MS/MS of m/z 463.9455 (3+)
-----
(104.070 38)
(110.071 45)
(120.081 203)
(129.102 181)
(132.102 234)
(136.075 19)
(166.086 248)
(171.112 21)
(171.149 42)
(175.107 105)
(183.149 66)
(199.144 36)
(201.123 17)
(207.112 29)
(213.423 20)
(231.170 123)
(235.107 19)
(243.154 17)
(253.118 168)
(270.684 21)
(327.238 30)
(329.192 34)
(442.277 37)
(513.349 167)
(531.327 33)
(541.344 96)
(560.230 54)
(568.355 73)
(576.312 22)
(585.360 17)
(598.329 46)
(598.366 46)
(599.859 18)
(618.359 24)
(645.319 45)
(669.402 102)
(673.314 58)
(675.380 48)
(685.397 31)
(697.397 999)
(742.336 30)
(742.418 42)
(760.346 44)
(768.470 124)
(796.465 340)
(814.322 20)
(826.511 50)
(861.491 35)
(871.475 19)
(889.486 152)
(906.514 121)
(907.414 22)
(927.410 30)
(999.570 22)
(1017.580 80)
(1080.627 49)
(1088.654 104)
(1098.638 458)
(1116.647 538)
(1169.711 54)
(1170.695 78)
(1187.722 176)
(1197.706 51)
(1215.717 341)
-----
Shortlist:
1) ATRLVGSGFKVVVG, firm, 99%
Formula: C63H108N18O17 | Precursor mass error: +0.5 ppm | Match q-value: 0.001 | From protein: Metalloreductase STEAP3 (STEAP3, Q658P3) | Residues: 44-57 | Organism: Homo sapiens | Order not shown by the fragments: A1-R3, V13-G14
Peak identities: 120.081 = imm(F), 175.107 = y2, 327.238 = KVV internal, 329.192 = b3, 442.277 = b4, 513.349 = a5, 541.344 = b5, 598.366 = b6, 685.397 = b7, 742.418 = b8, 861.491 = a9, 871.475 = b9-18, 889.486 = b9, 999.570 = b10-18, 1017.580 = b10, 1088.654 = a11, 1098.638 = b11-18, 1116.647 = b11, 1187.722 = a12, 1197.706 = b12-18, 1215.717 = b12

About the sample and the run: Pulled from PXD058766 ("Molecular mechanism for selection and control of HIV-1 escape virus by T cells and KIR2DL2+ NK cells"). The study covers Homo sapiens and Human immunodeficiency virus 1. Conditions of this sample: strain: CD4.221-C*12:02; material: B lymphoblastoid cells; treatment: HIV-1 NL4-3 infection; genotype: virus wild type; time: 3 days post infection; extract: HLA class I peptides (W6/32 immunoprecipitation); fraction: odd fraction pool. Proteolytic digestion was not part of the sample preparation. For these measurements the instrument was Q Exactive HF.